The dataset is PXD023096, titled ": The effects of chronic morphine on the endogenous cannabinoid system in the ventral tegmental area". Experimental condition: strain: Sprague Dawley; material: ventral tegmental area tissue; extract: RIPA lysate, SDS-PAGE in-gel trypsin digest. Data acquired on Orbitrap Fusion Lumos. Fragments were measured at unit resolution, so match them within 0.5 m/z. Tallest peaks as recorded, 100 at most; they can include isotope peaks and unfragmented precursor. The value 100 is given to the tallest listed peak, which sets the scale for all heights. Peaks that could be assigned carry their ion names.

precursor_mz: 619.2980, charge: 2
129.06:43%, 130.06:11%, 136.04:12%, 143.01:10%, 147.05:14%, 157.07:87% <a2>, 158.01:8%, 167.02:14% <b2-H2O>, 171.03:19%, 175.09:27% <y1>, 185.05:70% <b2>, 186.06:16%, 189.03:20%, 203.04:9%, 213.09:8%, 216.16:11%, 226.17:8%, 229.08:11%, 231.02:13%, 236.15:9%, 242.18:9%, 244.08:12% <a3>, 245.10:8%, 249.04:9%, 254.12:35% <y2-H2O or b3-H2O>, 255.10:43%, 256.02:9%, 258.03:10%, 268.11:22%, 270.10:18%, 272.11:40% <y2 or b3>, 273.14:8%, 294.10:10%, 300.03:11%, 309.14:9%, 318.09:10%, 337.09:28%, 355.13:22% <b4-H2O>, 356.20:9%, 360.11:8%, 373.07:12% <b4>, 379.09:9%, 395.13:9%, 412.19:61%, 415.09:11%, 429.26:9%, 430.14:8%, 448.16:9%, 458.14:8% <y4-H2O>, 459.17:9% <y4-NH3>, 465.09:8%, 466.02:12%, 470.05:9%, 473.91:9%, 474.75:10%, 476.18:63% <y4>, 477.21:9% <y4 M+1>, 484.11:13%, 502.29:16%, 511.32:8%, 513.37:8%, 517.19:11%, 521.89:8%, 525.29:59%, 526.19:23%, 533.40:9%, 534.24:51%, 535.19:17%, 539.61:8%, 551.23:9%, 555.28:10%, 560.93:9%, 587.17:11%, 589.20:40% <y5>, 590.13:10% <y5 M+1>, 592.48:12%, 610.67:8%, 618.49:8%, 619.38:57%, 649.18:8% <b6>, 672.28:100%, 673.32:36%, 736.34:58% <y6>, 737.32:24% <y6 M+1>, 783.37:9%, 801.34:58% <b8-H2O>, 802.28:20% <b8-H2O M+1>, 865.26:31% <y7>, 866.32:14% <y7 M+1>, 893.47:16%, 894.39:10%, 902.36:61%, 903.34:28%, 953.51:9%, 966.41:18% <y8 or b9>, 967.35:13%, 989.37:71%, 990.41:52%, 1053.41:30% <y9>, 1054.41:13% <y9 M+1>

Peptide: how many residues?
Residue count: 11.

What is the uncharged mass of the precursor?
Subtract 1.00728 from the m/z and multiply the result by 2: 1236.581 Da.

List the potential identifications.
SPSTEFIGM[Oxidation]PR (0.99)